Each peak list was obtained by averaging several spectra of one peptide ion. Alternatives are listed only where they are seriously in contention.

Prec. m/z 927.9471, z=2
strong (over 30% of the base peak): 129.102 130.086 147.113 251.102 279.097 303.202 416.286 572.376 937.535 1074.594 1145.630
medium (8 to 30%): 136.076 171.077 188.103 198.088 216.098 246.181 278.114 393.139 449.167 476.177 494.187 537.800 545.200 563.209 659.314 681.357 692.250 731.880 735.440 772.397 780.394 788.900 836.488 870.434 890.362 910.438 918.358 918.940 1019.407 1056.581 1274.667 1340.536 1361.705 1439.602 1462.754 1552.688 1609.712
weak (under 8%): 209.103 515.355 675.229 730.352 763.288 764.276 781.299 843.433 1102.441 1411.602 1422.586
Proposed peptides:
- DYNTSEAHTTYGVIGVK 99%
Mods: none; Backbone bonds with an ion: 16 of 16; Source protein: Small ribosomal subunit protein uS3 (rpsC, P0A7V3); Order taken from the database: none
Matched peaks:
y1 147.113
y2 246.181
y3 303.202
y4 416.286
y5 515.355
y6 572.376
y7 735.440
y8 836.488
y9 937.535
y10 1074.594
y10++ 537.800
y11 1145.630
y12 1274.667
y13 1361.705
y13++ 681.357
y14 1462.754
y14++ 731.880
y15++ 788.900
y16++ 870.434
b2 279.097
b3 393.139
b4 494.187
b7 781.299
b8 918.358
b9 1019.407
b12 1340.536
b13 1439.602
b14 1552.688
b15 1609.712
y1-H2O 129.102
y1-NH3 130.086
y10-H2O 1056.581
y15-NH3++ 780.394
b4-H2O 476.177
b5-H2O 563.209
b6-H2O 692.250
b7-H2O 763.288
b7-NH3 764.276
b10-H2O 1102.441
b13-NH3 1422.586
a2 251.102
a8 890.362
a13 1411.602
p-H2O++ 918.940
internal-NT-CO 188.103
internal-NT-H2O 198.088
internal-AH 209.103
internal-NT 216.098
internal-YN 278.114
immonium Y 136.076

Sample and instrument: Taxon: Escherichia coli. These are HCD spectra.